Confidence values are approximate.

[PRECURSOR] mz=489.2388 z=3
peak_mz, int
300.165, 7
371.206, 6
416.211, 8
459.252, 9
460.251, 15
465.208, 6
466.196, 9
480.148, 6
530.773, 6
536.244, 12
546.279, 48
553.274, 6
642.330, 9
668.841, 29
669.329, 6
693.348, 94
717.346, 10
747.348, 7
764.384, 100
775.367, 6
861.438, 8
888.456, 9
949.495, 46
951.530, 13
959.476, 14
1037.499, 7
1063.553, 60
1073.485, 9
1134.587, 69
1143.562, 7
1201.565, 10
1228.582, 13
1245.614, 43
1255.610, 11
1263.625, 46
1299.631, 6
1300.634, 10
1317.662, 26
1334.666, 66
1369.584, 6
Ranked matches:
- MAEANK(cam)AFSHFR (very likely)
Calculated mass: 1464.6932 Da; Matched intensity: 69%; Taxon: Flavobacterium johnsoniae; Measured neutral mass: 1464.695 Da
Matched peaks:
* 300.165 = int. NK(cam)
* 371.206 = int. ANK(cam)
* 459.252 = y3
* 546.279 = y4
* 693.348 = y5
* 747.348 = y6-17
* 764.384 = y6
* 949.495 = y7
* 1063.553 = y8
* 1134.587 = y9
* 1245.614 = y10-18
* 1263.625 = y10
* 1334.666 = y11

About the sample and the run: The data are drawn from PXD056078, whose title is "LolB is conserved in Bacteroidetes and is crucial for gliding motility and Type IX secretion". Biological source: Flavobacterium johnsoniae. The protease here was trypsin. Spectra from timsTOF Pro.